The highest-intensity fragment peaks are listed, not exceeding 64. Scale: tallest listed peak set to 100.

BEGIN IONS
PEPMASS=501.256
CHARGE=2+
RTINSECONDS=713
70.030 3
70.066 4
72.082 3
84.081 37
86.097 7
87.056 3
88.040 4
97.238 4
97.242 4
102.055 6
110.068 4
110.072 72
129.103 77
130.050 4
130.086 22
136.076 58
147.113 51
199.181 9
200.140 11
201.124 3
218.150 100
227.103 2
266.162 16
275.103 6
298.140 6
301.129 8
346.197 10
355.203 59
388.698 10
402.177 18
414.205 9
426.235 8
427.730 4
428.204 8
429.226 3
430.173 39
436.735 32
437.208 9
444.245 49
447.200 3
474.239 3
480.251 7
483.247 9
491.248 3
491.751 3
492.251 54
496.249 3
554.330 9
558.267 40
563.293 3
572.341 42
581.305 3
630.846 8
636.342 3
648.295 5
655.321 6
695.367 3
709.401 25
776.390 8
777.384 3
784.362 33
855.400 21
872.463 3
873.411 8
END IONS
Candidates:
- (+42.01)-SYHKPEAK, 0.99
Modifications: acetylation on the N-terminus
Calculated monoisotopic mass: 1000.4978 Da
Explained intensity: 87%
Protein match: transketolase (Tkt, Q9VHN7)
Position in protein: 2-9
Assigned peaks: y2 at 218.15, y1-H2O at 129.10, immonium H at 110.07, y6++ at 355.20, immonium Y at 136.08, p-H2O++ at 492.25, y1 at 147.11, y4 at 444.25, y5 at 572.34, b4 at 558.27, b3 at 430.17, immonium K-NH3 at 84.08, b6 at 784.36, y7++ at 436.74, y6 at 709.40, y1-NH3 at 130.09, b7 at 855.40, a3 at 402.18, internal HK at 266.16, y2-H2O at 200.14, y6-H2O++ at 346.20, y5-H2O at 554.33, y4-H2O at 426.24, b7++ at 428.20, internal YH at 301.13, internal PEA at 298.14, b2-H2O at 275.10, b5 at 655.32, a1 at 102.06, immonium P at 70.07, b1 at 130.05, y7-H2O++ at 427.73, y7 at 872.46, internal YHK at 429.23, y2-NH3 at 201.12, internal PE at 227.10

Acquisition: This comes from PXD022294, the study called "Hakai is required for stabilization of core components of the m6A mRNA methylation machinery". The sample originates from Drosophila melanogaster. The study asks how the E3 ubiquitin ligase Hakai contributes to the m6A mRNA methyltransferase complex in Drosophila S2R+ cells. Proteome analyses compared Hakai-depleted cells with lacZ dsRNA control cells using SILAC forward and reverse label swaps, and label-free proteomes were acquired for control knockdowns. Experimental condition: strain: S2R+; material: cells; silac mix: Hakai knockdown (heavy) vs lacZ control knockdown (light), forward. Enzyme: trypsin. Recorded with HCD fragmentation (instrument: Q Exactive Plus).